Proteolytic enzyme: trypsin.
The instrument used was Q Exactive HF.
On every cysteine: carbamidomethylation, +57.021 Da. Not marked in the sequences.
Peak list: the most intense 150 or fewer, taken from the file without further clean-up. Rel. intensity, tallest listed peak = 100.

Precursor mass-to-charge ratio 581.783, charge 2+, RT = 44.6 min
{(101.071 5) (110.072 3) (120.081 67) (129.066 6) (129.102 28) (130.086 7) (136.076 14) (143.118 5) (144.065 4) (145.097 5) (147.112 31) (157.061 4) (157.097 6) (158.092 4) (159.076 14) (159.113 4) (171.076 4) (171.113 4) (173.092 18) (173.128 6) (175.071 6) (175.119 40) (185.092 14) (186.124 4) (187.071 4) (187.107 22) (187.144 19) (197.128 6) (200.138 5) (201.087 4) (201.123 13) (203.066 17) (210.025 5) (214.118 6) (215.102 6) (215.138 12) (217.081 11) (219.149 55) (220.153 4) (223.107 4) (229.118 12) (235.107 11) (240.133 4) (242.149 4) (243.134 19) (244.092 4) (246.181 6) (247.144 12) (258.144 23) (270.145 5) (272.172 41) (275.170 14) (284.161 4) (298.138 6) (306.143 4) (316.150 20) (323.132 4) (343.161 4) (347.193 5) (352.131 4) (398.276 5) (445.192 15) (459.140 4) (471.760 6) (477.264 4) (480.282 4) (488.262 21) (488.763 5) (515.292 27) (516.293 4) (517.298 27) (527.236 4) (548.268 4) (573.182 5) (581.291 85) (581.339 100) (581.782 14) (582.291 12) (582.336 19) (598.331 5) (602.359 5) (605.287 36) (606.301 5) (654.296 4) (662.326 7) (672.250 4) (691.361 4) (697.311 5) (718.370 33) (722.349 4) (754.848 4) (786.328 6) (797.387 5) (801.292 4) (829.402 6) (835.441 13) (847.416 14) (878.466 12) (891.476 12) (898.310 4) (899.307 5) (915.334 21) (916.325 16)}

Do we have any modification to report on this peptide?
No modifications to list.

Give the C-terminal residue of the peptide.
Residue: lysine (K).

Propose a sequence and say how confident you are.
SDLELGGTDQK
Confidence in the match: almost certain, 99%

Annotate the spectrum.
147.112 = y1+; 275.170 = y2+; 548.268 = y5+; 605.287 = y6+; 718.370 = y7+; 847.416 = y8+; 203.066 = b2+; 316.150 = b3+; 445.192 = b4+; 129.102 = y1-H2O+; 130.086 = y1-NH3+; 258.144 = y2-NH3+; 829.402 = y8-H2O+; 298.138 = b3-H2O+; 175.071 = a2+; 581.782 = parent++; 101.071 = immonium Q

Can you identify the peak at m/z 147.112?
The peak at m/z 147.112 belongs to y1+, i.e. the last residue (K), charge 1+.